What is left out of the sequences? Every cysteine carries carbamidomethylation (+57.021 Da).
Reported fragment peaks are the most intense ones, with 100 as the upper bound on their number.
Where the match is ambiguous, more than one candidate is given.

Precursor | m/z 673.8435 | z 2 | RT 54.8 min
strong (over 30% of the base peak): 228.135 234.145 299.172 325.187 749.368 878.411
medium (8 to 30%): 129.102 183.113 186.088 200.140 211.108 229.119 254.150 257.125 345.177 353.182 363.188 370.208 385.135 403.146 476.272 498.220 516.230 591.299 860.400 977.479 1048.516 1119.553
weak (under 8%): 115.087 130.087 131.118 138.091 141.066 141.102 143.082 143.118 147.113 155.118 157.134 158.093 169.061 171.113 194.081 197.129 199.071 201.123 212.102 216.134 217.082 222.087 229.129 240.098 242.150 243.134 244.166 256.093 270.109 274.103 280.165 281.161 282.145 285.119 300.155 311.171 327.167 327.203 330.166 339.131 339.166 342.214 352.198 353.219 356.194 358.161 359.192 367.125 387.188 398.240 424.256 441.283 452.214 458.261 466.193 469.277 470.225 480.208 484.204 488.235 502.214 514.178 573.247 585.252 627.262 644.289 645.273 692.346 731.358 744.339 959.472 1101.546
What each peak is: 115.087 is int. AA-CO; 129.102 is y_1-H2O; 130.087 is y_1-NH3; 143.082 is int. AA; 143.118 is int. AV-CO; 147.113 is y_1; 158.093 is int. NA-CO; 171.113 is int. AV; 186.088 is int. NA; 199.071 is int. TD-H2O; 200.140 is a_2; 201.123 is int. VE-CO; 211.108 is b_2-NH3; 216.134 is y_2-H2O; 217.082 is int. TD; 228.135 is b_2; 229.119 is int. VE; 234.145 is y_2; 242.150 is int. AAV; 243.134 is int. LE; 256.093 is int. GTD-H2O; 257.125 is int. NAA; 274.103 is int. GTD; 281.161 is b_3-H2O; 282.145 is b_3-NH3; 299.172 is b_3; 300.155 is int. AVE; 330.166 is int. TDL; 342.214 is a_4; 345.177 is y_3-H2O; 352.198 is b_4-H2O; 353.182 is b_4-NH3; 356.194 is int. NAAV; 358.161 is int. DLE; 363.188 is y_3; 370.208 is b_4; 387.188 is int. VEGT; 403.146 is int. EGTD; 441.283 is a_5; 458.261 is y_4-H2O; 469.277 is b_5; 476.272 is y_4; 591.299 is y_5; 692.346 is y_6; 731.358 is y_7-H2O; 749.368 is y_7; 860.400 is y_8-H2O; 878.411 is y_8; 959.472 is y_9-H2O; 977.479 is y_9; 1048.516 is y_10; 1101.546 is y_11-H2O; 1119.553 is y_11
Possible peptides:
1. LNAAVEGTDLESK	confident
Formula: C56H95N15O23; Calculated mass: 1345.6725 Da; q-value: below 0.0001; Source protein: Superoxide dismutase [Mn/Fe] 1 (sodA, P0A0J1); Taxon: Staphylococcus aureus; Neutral mass: 1345.672 Da; Order taken from the database: L1-N2

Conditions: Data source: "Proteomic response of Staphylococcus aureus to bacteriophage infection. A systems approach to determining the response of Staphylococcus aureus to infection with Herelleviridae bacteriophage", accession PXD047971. The sample derives from Staphylococcus aureus. Recorded for this sample: strain: SA191REV (sequence type 239); material: cells; medium: LB. Protein digestion was performed with trypsin. Spectra from Q Exactive HF.